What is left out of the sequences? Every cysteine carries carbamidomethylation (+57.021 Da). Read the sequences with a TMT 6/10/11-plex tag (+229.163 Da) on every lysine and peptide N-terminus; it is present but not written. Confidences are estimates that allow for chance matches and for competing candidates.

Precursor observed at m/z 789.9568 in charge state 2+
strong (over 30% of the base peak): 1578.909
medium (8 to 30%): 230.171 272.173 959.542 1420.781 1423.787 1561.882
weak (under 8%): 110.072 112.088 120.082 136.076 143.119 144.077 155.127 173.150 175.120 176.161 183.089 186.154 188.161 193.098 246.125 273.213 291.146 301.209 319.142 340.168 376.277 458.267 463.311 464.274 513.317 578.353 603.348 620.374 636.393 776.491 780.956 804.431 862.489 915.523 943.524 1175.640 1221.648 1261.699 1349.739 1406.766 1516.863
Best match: AYRPPEPYK [almost certain, 99%]
Modified residues: only the fixed ones; Elemental formula: C69[13C]8H117N15[15N]2O18; Monoisotopic mass: 1577.8972 Da; Precursor error: +1.2 ppm; Share of listed intensity explained: 57%; From protein: Large ribosomal subunit protein uL6 (rplF, Q0K634); Position in protein: 150-158; Observed mass: 1577.899 Da; Stretches of unproven order: P5-E6, P7-Y8
Matched peaks: [(112.09, "immonium R-17"), (136.08, "immonium Y"), (230.17, "cleaved tag"), (273.21, "a1"), (301.21, "b1"), (376.28, "y1"), (464.27, "b2"), (603.35, "b3-17"), (620.37, "b3"), (636.39, "y3"), (780.96, "precursor-18^2+"), (862.49, "y5"), (915.52, "a6"), (943.52, "b6"), (959.54, "y6"), (1578.91, "precursor")]

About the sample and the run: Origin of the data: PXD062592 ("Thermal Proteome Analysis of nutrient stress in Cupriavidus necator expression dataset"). The material is from Cupriavidus necator H16. Sample conditions: strain: H16; material: cells. Digestion protease: trypsin. Which instrument? Q Exactive. Charge deconvolution was applied to those fragments whose charge was readable.